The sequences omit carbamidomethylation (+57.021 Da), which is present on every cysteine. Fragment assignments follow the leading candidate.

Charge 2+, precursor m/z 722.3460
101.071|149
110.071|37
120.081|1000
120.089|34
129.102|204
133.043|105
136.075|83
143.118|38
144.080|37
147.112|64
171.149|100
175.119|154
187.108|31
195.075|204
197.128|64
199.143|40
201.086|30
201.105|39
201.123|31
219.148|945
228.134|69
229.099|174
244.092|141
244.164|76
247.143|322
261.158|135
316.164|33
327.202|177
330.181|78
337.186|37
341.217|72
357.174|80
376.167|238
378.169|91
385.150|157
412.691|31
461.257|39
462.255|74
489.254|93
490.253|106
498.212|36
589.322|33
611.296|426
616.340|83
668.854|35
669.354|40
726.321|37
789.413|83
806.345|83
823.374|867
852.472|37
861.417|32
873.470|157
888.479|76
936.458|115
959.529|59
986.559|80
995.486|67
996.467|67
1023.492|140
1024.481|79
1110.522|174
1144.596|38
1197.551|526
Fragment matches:
175.119 y1
498.212 y3
611.296 y4
726.321 y5
823.374 y6
936.458 y7
1023.492 y8
1110.522 y9
1197.551 y10
247.143 b2
806.345 y6-NH3
316.164 b3-H2O
219.148 a2
187.108 VS internal
201.123 SL internal
120.081 imm(F)
133.043 imm(C(cam))
136.075 imm(Y)
Match: FVSSSLPDICYR
Confidence in the match: 99%
Other candidates: none found
PTMs: only the fixed ones
Chemical formula: C64H98N16O20S
Bond coverage: 9 of 11
Protein match: CCHC-type zinc finger nucleic acid binding protein (CNBP, P62633)
Residues: 45-56

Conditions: Sample organism: Homo sapiens. Sample conditions: run type: fraction series; strain: HCCLM3; material: cells; health: hepatocellular carcinoma; method: Q Exactive, data-dependent LC-MS/MS. MS/MS fragmentation: HCD.